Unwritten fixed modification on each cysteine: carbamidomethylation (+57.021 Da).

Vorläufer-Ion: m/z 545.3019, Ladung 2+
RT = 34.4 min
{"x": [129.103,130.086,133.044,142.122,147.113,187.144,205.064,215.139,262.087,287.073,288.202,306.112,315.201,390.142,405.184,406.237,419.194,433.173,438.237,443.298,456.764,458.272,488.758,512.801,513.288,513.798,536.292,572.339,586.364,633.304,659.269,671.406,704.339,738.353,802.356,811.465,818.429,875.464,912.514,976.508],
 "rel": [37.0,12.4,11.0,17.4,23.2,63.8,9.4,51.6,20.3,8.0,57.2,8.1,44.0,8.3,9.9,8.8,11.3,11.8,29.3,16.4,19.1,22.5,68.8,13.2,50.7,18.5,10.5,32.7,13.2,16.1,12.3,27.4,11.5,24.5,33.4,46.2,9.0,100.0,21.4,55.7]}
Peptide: ITGM(ox)VEKPAK 99%
Mods: oxidation on M4
Chemical formula: C47H84N12O15S
Calculated monoisotopic mass: 1088.5900 Da
Mass error: -0.7 ppm
Share of listed intensity explained: 65%
Bonds covered: 7 of 9
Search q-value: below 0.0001
Measured neutral mass: 1088.589 Da
Order not shown by the fragments: G3-M4, P8-A9
Ions assigned: y1-H2O 129.103 | y1-NH3 130.086 | y1 147.113 | a2 187.144 | int. GM(ox) 205.064 | b2 215.139 | int. TGM(ox) 306.112 | y3 315.201 | y8-CH4SO^2+ 406.237 | b4 419.194 | int. GM(ox)VE 433.173 | y8^2+ 438.237 | y4 443.298 | y9^2+ 488.758 | precursor-H2O^2+ 536.292 | y5 572.339 | y6 671.406 | y8-CH4SO 811.465 | y8 875.464 | y9-CH4SO 912.514 | y9 976.508

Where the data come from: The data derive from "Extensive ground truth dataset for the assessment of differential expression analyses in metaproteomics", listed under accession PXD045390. Proteins were cut into peptides with trypsin. Instrument: Orbitrap Exploris 480, HCD.